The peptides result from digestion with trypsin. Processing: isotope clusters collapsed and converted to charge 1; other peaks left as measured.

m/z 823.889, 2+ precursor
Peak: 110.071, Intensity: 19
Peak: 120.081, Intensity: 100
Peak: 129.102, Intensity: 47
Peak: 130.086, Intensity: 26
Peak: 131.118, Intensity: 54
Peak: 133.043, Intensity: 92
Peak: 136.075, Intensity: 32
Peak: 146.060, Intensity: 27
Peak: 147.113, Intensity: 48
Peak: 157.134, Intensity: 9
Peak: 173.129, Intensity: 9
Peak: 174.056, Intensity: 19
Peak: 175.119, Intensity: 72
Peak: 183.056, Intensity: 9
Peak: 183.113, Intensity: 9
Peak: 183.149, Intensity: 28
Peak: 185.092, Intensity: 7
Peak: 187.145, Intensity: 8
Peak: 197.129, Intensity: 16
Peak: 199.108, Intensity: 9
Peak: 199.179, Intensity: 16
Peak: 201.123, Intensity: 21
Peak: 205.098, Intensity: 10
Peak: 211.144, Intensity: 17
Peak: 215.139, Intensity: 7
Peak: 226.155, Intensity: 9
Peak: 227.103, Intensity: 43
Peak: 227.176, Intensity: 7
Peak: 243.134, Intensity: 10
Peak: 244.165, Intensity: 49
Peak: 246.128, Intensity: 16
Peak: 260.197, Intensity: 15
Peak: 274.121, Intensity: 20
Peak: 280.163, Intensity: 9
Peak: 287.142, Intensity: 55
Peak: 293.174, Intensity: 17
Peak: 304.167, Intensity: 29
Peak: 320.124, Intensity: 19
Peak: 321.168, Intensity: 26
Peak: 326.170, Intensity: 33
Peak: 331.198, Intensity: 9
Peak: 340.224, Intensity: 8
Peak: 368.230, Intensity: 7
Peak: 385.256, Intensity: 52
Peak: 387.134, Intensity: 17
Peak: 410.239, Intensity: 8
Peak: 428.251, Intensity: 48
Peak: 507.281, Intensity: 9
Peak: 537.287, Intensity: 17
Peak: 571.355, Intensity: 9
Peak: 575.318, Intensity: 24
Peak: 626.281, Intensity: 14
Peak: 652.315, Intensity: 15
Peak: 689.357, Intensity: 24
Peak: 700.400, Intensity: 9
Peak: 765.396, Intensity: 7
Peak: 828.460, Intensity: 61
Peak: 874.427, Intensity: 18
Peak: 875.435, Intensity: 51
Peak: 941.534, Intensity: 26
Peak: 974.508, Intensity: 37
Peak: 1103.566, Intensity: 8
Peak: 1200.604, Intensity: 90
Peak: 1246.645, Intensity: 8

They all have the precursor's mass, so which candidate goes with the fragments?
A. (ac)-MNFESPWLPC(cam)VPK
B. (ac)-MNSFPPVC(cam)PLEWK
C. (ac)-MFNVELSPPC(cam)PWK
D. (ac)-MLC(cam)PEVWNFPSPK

Candidate D: (ac)-MLC(cam)PEVWNFPSPK.

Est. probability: 0.99
Assignments: 147.113 is y(1) +K, 244.165 is y(2) +P, 331.198 is y(3) +S, 428.251 is y(4) +P, 575.318 is y(5) +F, 689.357 is y(6) +N, 875.435 is y(7) +W, 974.508 is y(8) +V, 1103.566 is y(9) +E, 1200.604 is y(10) +P, 174.056 is b(1) +(ac)-M, 287.142 is b(2) +L, 129.102 is y(1)-H2O, 130.086 is y(1)-NH3, 226.155 is y(2)-H2O, 410.239 is y(4)-H2O, 326.170 is internal-PEV, 387.134 is internal-C(cam)PE, 120.081 is imm. F, 133.043 is imm. C(cam)